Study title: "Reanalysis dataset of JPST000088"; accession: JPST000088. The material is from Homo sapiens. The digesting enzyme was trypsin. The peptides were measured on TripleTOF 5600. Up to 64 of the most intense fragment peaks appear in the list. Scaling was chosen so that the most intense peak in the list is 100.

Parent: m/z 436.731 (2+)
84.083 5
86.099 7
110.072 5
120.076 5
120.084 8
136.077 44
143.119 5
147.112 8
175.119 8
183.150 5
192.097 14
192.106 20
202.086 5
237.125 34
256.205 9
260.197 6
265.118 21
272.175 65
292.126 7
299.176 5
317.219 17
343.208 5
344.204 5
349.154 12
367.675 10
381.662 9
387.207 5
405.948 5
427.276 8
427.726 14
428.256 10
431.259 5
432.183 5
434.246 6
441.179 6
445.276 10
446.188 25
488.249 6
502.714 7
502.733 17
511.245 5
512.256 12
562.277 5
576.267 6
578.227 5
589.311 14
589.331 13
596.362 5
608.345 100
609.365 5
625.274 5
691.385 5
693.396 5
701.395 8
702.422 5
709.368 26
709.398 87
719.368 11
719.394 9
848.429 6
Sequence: YTYQGLK
Probability: 0.99
Alternative assignments: none
Mods: none
Elemental formula: C41H61N9O12
Intensity explained: 45%
Bonds covered: 6 of 6
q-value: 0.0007
Organism: Homo sapiens
Residues the ladder does not order: none
Ions assigned:
- 608.345: y5
- 709.398: y6
- 136.077: imm Y
- 237.125: a2
- 265.118: b2
- 317.219: y3
- 427.726: parent-H2O++
- 445.276: y4
- 428.256: y4-NH3
- 147.112: y1
- 86.099: imm L/I
- 260.197: y2
- 691.385: y6-H2O